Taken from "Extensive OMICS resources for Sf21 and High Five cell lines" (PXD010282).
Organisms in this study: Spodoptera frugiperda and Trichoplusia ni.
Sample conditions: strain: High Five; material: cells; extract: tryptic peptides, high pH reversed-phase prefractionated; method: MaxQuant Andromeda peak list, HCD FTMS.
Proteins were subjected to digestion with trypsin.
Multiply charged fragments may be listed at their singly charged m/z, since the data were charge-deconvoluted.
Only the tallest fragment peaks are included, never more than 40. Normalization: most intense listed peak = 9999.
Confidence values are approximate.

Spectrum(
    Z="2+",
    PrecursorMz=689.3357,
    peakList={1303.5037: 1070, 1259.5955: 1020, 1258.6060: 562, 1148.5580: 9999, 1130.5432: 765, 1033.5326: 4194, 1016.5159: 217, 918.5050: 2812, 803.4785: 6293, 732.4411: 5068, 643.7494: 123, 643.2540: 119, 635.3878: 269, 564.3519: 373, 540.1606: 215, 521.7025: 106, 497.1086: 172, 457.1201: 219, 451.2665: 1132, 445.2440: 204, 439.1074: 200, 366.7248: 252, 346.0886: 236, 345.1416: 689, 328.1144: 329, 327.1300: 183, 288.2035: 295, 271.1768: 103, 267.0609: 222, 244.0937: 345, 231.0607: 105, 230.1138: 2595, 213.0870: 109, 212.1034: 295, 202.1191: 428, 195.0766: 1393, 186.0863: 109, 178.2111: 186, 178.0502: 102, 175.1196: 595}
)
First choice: TQDN[+0.9840]DAPAIYIR 99%
Formula: C59H92N16O22
Intensity explained: 90%
Bonds covered: 10 of 11
Protein: Serine protease K12H4.7 (LOC113496074, A0A7E5VRR0)
Protein positions: 446-457
Measured neutral mass: 1376.657 Da
Explained peaks: 1148.5580 [y(10)], 803.4785 [y(7)], 732.4411 [y(6)], 1033.5326 [y(9)], 918.5050 [y(8)], 230.1138 [b(2)], 451.2665 [y(3)], 1259.5955 [y(11)-NH3], 1130.5432 [y(10)-H2O], 345.1416 [b(3)], 175.1196 [y(1)], 1258.6060 [y(11)-H2O], 202.1191 [a(2)], 564.3519 [y(4)], 244.0937 [internal QD], 328.1144 [b(3)-NH3], 212.1034 [b(2)-H2O], 288.2035 [y(2)], 635.3878 [y(5)], 366.7248 [y(6)++], 346.0886 [internal DN[+0.9840]D], 445.2440 [internal PAIY], 327.1300 [b(3)-H2O], 213.0870 [b(2)-NH3], 231.0607 [internal DN[+0.9840]], 271.1768 [y(2)-NH3]